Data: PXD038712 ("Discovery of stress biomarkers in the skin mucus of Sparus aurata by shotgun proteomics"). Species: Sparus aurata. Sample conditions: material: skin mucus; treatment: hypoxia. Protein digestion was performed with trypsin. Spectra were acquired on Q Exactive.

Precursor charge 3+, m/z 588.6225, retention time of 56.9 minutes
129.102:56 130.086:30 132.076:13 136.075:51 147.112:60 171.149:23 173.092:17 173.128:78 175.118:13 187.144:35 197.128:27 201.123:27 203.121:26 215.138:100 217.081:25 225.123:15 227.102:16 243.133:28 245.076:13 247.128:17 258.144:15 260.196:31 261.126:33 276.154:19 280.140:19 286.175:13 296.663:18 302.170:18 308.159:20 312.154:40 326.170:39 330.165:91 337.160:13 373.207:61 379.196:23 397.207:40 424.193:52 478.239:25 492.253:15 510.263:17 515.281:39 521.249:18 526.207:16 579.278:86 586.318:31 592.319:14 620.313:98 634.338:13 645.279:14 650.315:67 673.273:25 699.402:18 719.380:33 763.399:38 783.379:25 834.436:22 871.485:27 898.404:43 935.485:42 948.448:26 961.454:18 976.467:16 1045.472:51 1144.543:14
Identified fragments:
- 147.11: y(1) +K
- 276.15: y(2) +E
- 373.21: y(3) +P
- 510.26: y(4) +H
- 783.38: y(6) +C(cam)I
- 898.40: y(7) +D
- 1045.47: y(8) +F
- 1144.54: y(9) +V
- 280.14: b(3) +AAH
- 337.16: b(4) +G
- 424.19: b(5) +S
- 521.25: b(6) +P
- 261.13: b(6)^2
- 620.31: b(7) +V
- 719.38: b(8) +V
- 129.10: y(1)-H2O
- 130.09: y(1)-NH3
- 258.14: y(2)-H2O
- 492.25: y(4)-H2O
- 592.32: a(7)
- 526.21: int(DC(cam)IH)
Possible sequences:
#1 AAHGSPVVFDC(cam)IHPEK (0.99)
PTMs: carbamidomethylation on C11; Elemental formula: C78H118N22O23S; Calculated monoisotopic mass: 1762.8461 Da; Intensity explained: 34%; Cleavages seen: 12 of 15; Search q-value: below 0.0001; Protein: Copine-3 (CPNE1, A0A671YEM2); Position in protein: 238-253; Protein's organism: Sparus aurata; Neutral mass: 1762.846 Da
Another precursor seems to contribute: EITALAPSTM(ox)K, 2+, precursor 589.31. Ions: b(2) 243.13, y(5) 579.28, y(6) 650.32, y(7) 763.40, y(8) 834.44, y(9) 935.49